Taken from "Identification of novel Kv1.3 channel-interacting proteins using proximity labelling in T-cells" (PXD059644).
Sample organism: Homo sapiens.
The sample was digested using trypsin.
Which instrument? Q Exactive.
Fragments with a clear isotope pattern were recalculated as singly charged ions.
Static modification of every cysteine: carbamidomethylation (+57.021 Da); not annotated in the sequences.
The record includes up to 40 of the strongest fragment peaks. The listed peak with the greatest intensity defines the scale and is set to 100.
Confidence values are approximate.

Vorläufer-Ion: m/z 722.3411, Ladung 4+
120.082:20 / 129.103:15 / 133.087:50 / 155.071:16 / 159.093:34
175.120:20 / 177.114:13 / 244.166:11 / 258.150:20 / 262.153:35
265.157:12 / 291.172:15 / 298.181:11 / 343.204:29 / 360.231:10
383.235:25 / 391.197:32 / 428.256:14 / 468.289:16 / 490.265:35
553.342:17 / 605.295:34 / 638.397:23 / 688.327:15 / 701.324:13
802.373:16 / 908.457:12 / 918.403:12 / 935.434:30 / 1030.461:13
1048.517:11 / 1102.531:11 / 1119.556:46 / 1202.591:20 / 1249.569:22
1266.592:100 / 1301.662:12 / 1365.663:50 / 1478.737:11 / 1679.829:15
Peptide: WGDWRPHLAM[+15.9949]VLSNLNNNM[+15.9949]DVESR
Match confidence: 0.99
Mods: oxidation on M10 and oxidation on M19; Theoretical neutral mass: 2885.3337 Da; Error: +0.5 ppm; Organism: Homo sapiens; Order not shown by the fragments: W1-R5, P6-H7, S13-N14, L15-M19
Fragment assignments: 159.093 immonium W, 175.120 y1, 262.153 y2, 391.197 y3, 428.256 LSNL internal, 490.265 y4, 605.295 y5, 688.327 y6-64, 701.324 b5, 802.373 y14-17^2+, 918.403 b7-17, 935.434 b7, 1030.461 y9-64, 1048.517 b8, 1102.531 b9-17, 1119.556 b9, 1202.591 b10-64, 1249.569 b10-17, 1266.592 b10, 1301.662 b11-64, 1365.663 b11, 1478.737 b12, 1679.829 b14